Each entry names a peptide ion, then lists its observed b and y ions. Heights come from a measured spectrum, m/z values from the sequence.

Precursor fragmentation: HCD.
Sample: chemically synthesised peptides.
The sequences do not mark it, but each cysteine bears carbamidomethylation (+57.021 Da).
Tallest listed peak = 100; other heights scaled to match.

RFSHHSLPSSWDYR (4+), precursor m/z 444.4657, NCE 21
x = 453.209 intensity = 100 assignment = y3,
x = 433.225 intensity = 75 assignment = b7^2+,
x = 338.182 intensity = 63 assignment = y2,
x = 639.289 intensity = 51 assignment = y4,
x = 568.783 intensity = 37 assignment = b10^2+,
x = 525.267 intensity = 36 assignment = b9^2+,
x = 376.683 intensity = 16 assignment = b6^2+,
x = 865.443 intensity = 16 assignment = b7,
x = 528.268 intensity = 14 assignment = b4,
x = 726.321 intensity = 14 assignment = y5,
x = 175.119 intensity = 13 assignment = y1,
x = 320.148 intensity = 12 assignment = y4^2+,
x = 481.751 intensity = 6 assignment = b8^2+,
x = 333.167 intensity = 4 assignment = b5^2+

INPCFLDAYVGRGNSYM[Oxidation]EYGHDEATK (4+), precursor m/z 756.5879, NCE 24
x = 932.739 intensity = 100 assignment = y24^3+,
x = 228.134 intensity = 46 assignment = b2,
x = 847.045 intensity = 12 assignment = y22^3+,
x = 798.022 intensity = 8 assignment = y21^3+,
x = 1139.987 intensity = 6 assignment = y20^2+,
x = 760.327 intensity = 6 assignment = y20^3+,
x = 1270.063 intensity = 5 assignment = y22^2+,
x = 721.985 intensity = 5 assignment = y19^3+,
x = 1196.529 intensity = 5 assignment = y21^2+,
x = 1082.474 intensity = 5 assignment = y19^2+,
x = 900.388 intensity = 5 assignment = y23^3+,
x = 1046.955 intensity = 4 assignment = y18^2+,
x = 915.889 intensity = 3 assignment = y16^2+,
x = 448.240 intensity = 3 assignment = y4,
x = 965.423 intensity = 3 assignment = y17^2+,
x = 698.306 intensity = 2 assignment = y18^3+,
x = 920.411 intensity = 2 assignment = y8,
x = 147.113 intensity = 2 assignment = y1,
x = 319.198 intensity = 2 assignment = y3,
x = 970.753 intensity = 2 assignment = y25^3+,
x = 1350.079 intensity = 2 assignment = y23^2+,
x = 598.748 intensity = 2 assignment = y10^2+,
x = 860.397 intensity = 2 assignment = b7,
x = 460.709 intensity = 2 assignment = y8^2+,
x = 563.267 intensity = 2 assignment = y5,
x = 248.160 intensity = 2 assignment = y2,
x = 1049.453 intensity = 1 assignment = y9,
x = 325.187 intensity = 1 assignment = b3

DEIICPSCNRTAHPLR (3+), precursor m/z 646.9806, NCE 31
x = 734.848 intensity = 100 assignment = y12^2+,
x = 791.391 intensity = 82 assignment = y13^2+,
x = 654.833 intensity = 78 assignment = y11^2+,
x = 245.077 intensity = 45 assignment = b2,
x = 358.161 intensity = 26 assignment = b3,
x = 847.932 intensity = 22 assignment = y14^2+,
x = 175.119 intensity = 6 assignment = y1,
x = 606.307 intensity = 5 assignment = y10^2+,
x = 471.245 intensity = 2 assignment = b4,
x = 694.399 intensity = 2 assignment = y6

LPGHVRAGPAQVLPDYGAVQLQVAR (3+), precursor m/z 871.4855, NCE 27
x = 592.338 intensity = 100 assignment = b12^2+,
x = 1316.696 intensity = 74 assignment = y12,
x = 648.880 intensity = 65 assignment = b13^2+,
x = 542.804 intensity = 55 assignment = b11^2+,
x = 658.852 intensity = 23 assignment = y12^2+,
x = 1296.754 intensity = 18 assignment = b13,
x = 941.553 intensity = 13 assignment = y9,
x = 715.394 intensity = 11 assignment = y13^2+,
x = 1104.616 intensity = 10 assignment = y10,
x = 1183.669 intensity = 9 assignment = b12,
x = 813.494 intensity = 7 assignment = y7,
x = 714.426 intensity = 6 assignment = y6,
x = 1429.780 intensity = 6 assignment = y13,
x = 586.367 intensity = 6 assignment = y5,
x = 754.920 intensity = 4 assignment = b15^2+,
x = 175.119 intensity = 4 assignment = y1,
x = 211.144 intensity = 4 assignment = b2,
x = 1084.601 intensity = 3 assignment = b11,
x = 473.283 intensity = 3 assignment = y4,
x = 836.452 intensity = 3 assignment = b16^2+